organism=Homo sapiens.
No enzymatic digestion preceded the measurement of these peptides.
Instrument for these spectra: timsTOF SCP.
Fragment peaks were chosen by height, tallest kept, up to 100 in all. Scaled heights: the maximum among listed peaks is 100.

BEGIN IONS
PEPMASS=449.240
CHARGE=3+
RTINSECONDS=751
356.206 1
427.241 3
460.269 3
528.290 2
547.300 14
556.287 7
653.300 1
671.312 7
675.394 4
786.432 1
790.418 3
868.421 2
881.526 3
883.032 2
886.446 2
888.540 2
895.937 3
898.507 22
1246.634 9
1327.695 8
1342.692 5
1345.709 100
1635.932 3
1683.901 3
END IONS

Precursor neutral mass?
The expression (m/z − 1.00728) × 3 evaluates to 1344.698 Da.

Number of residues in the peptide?
The peptide is 11 residues long.

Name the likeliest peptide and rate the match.
* RQAAEDKSWRV - 99%

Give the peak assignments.
356.206 (b3), 427.241 (b4), 460.269 (y3), 528.290 (a5), 547.300 (y4), 556.287 (b5), 653.300 (b6-18), 671.312 (b6), 675.394 (y5), 790.418 (y6), 868.421 (b8-18), 886.446 (b8), 1345.709 (parent)